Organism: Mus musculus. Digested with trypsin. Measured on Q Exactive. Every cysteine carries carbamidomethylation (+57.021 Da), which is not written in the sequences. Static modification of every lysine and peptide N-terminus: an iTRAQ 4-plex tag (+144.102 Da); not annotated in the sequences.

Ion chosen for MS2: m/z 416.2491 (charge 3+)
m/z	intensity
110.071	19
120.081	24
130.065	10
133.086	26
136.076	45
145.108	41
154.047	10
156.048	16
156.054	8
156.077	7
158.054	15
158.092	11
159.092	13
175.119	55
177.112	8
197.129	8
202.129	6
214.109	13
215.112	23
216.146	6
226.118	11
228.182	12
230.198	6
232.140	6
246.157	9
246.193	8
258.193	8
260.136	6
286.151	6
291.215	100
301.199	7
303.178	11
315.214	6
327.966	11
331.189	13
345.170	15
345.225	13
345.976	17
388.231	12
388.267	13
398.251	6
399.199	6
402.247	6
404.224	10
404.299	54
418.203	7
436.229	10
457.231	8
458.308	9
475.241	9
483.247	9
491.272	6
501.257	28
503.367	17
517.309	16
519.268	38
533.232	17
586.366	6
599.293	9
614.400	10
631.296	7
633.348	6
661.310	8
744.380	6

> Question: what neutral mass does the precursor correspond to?
1245.725 Da, where the mass equals 3 times (m/z − 1.00728).

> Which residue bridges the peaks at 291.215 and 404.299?
Delta = 113.084; match: leucine or isoleucine (L/I) (residue mass 113.084).

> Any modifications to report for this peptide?
Negative.

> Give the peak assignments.
m/z 145.108: tag ion
m/z 159.092: imm(W)
m/z 291.215: y1
m/z 331.189: b1
m/z 404.299: y2
m/z 491.272: a3
m/z 501.257: b3-H2O
m/z 503.367: y3
m/z 519.268: b3
m/z 614.400: y4-NH3
m/z 744.380: b5

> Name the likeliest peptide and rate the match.
WTSPQVIK
Certainty: 95%

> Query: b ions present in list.
b1, b3 and b5.

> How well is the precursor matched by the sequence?
The calculated value is m/z 416.2514, and the resulting error is -5.6 ppm.

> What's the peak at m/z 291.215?
m/z 291.215 is assigned as y1, that is, the last residue (K), charge 1+.

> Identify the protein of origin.
Delta-1-pyrroline-5-carboxylate dehydrogenase, mitochondrial (Aldh4a1, Q8CHT0), residues 540 to 547.